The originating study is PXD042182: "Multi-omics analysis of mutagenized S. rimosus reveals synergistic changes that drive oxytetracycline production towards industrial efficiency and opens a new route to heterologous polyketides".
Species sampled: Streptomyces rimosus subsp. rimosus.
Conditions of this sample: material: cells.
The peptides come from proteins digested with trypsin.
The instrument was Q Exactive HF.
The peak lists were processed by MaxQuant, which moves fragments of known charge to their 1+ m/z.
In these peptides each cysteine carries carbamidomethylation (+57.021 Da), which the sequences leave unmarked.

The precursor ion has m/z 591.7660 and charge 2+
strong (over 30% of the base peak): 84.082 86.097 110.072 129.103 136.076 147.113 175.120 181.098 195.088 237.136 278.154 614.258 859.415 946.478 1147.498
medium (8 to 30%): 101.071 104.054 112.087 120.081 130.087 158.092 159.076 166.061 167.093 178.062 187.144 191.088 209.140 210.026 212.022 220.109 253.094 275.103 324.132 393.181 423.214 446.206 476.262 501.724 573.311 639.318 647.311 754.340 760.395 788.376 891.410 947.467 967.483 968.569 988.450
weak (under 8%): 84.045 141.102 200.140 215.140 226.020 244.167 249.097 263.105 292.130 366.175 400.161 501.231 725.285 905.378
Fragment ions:
ion	m/z
y1	147.113
y2	278.154
y3	393.181
y5	639.318
y6	754.340
y7	891.410
y7^2	446.206
b2	292.130
b7	905.378
y1-H2O	129.103
y1-NH3	130.087
y8-H2O^2	501.231
y8-NH3^2	501.724
b2-NH3	275.103
int HDF	400.161
imm(Q-NH3)	84.045
imm(K-NH3)	84.082
imm(Q)	101.071
imm(M)	104.054
imm(H)	110.072
imm(F)	120.081
imm(Y)	136.076
Call: YQHDFVDMK
Confidence: near certain, 99%
Could also be: nothing close
Modified residues: none; Monoisotopic mass: 1181.5175 Da; Precursor mass error: -0.1 ppm; Source protein: Aminodeoxyfutalosine synthase (mqnE1, A0ABY3Z389); Residues: 257-265; Stretches of unproven order: Y1-Q2, F5-V6